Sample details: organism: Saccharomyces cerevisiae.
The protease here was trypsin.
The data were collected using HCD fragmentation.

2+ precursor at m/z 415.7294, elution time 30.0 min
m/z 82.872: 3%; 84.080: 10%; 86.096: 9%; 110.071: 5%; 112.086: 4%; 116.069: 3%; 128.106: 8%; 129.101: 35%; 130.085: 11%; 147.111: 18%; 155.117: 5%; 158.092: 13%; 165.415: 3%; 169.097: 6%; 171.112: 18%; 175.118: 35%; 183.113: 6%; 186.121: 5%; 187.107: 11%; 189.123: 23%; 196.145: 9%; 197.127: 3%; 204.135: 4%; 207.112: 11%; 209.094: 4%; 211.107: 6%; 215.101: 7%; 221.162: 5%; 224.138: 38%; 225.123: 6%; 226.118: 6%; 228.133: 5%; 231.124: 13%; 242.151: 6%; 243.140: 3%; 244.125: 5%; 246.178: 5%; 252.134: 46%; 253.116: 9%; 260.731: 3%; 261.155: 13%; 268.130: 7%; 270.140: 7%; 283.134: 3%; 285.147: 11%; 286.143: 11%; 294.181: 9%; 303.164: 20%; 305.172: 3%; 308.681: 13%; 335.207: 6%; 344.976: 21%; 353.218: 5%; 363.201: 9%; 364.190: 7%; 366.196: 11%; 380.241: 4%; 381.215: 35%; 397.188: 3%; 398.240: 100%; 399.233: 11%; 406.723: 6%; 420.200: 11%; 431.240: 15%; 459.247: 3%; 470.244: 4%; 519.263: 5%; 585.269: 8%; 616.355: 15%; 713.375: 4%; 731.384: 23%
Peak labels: imm. K-NH3 = 84.080, imm. H = 110.071, y1-H2O = 129.101, y1-NH3 = 130.085, y1 = 147.111, a2 = 187.107, b2 = 215.101, a3 = 244.125, y2 = 294.181, y5 2+ = 308.681, y6 2+ = 366.196, prec-H2O 2+ = 406.723, y3 = 431.240, b5-H2O = 519.263, y5 = 616.355, y6-H2O = 713.375, y6 = 731.384
Peptide call: VDGKHFK (70%)
Measured neutral mass: 829.444 Da